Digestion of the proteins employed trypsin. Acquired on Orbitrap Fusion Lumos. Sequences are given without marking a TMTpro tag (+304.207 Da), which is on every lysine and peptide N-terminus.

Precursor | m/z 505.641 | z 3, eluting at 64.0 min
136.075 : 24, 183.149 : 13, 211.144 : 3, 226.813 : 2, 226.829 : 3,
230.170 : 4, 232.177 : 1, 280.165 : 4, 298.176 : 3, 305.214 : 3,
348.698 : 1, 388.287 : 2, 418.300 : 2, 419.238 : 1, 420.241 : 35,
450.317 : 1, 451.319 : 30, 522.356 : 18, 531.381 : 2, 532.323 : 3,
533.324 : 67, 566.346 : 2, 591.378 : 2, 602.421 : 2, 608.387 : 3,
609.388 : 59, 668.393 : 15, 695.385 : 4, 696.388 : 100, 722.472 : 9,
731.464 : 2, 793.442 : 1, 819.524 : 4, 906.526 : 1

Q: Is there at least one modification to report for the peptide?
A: None to report.

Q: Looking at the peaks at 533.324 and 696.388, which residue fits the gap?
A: For a gap of 163.064, the match is tyrosine (Y), with residue mass 163.063.

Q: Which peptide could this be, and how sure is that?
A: DIYPISAK
Conf.: 99%

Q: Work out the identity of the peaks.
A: {"451.319": "y1", "522.356": "y2", "609.388": "y3", "722.472": "y4", "819.524": "y5", "420.241": "b1", "533.324": "b2", "696.388": "b3", "793.442": "b4", "906.526": "b5", "591.378": "y3-H2O", "668.393": "a3", "183.149": "int(PI-CO)", "211.144": "int(PI)", "280.165": "int(PIS-H2O)", "298.176": "int(PIS)", "136.075": "immonium Y", "305.214": "intact tag"}

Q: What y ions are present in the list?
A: y1, y2, y3, y4 and y5.

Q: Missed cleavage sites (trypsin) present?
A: Zero.

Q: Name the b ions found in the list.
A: b1, b2, b3, b4 and b5.

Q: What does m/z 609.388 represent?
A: It is y3 at m/z 609.388: the last 3 residues (SAK), charge 1+.